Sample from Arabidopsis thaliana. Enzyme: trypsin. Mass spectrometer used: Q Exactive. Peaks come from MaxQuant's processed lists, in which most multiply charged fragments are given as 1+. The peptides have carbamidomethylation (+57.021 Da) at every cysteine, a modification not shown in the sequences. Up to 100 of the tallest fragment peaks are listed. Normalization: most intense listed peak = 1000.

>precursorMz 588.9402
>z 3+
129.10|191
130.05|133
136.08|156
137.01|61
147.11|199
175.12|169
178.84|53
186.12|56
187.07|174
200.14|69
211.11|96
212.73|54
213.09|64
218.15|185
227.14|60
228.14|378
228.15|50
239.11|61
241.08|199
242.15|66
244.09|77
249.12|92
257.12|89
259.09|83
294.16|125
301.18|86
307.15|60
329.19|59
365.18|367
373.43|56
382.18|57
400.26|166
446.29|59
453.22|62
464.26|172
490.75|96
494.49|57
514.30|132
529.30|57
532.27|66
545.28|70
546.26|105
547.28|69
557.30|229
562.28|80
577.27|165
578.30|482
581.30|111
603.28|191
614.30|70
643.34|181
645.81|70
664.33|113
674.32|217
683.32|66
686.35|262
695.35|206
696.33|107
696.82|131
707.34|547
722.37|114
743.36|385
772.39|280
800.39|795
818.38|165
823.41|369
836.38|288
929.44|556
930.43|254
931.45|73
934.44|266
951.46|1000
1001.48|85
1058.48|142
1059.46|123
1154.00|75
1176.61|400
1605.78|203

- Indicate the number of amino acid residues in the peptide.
  The peptide has 16 residues.

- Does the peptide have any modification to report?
  Yes, record oxidation on M14.

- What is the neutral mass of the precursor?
  It comes to 1763.799 Da, via (m/z − 1.00728) × 3.

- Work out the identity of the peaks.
  129.10: y1-H2O, 147.11: y1, 200.14: y2-H2O, 218.15: y2, 244.09: internal EGG, 301.18: y3-CH4SO, 329.19: b3, 365.18: y3, 464.26: y4, 514.30: y5-CH4SO, 557.30: b5, 578.30: y5, 643.34: y6-CH4SO, 686.35: b6, 707.34: y6, 743.36: b7, 772.39: y7-CH4SO, 800.39: b8, 818.38: y7-H2O, 836.38: y7, 929.44: b9, 1058.48: b10

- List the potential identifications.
  ATRVEEGGEEENVM[+15.9949]AK, probability 0.99

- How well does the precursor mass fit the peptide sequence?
  We calculate m/z 588.9405, so the error is -0.5 ppm.

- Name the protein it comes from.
  Photosystem I assembly factor PSA3, chloroplastic (PSA3, Q9M3C6), residues 238 to 253 (other genes whose proteins hold it: 1).